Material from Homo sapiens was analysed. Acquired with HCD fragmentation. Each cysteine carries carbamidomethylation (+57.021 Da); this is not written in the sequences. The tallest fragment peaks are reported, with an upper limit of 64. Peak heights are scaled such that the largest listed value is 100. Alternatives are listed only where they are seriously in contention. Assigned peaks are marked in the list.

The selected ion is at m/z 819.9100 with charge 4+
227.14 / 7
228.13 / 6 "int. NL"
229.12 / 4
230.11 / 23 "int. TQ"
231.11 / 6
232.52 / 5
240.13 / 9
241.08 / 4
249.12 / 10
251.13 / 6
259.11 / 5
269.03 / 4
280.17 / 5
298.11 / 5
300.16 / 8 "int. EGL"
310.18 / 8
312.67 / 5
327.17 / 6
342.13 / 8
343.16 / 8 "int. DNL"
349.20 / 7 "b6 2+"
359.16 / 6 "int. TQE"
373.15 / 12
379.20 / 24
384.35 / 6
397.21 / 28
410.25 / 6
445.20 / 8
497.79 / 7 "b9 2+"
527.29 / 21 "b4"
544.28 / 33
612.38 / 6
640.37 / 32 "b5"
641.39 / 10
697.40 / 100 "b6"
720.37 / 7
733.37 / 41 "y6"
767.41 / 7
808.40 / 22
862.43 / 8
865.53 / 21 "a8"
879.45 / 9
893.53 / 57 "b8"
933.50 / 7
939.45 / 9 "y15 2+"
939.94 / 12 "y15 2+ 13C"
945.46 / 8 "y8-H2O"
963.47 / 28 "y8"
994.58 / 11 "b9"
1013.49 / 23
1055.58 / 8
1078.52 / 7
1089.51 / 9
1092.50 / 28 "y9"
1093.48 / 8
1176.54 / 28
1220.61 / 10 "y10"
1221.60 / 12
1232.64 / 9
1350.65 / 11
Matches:
  LREQLGPVTQEFWDNLEKETEGLRQEM as its M+1 isotope (85%)
  other (15%)
Formula: C142H223N39O48S | Matched intensity: 52% | Backbone bonds with an ion: 10 of 26 | From protein: Apolipoprotein A-I (APOA1, P02647) | Species: Homo sapiens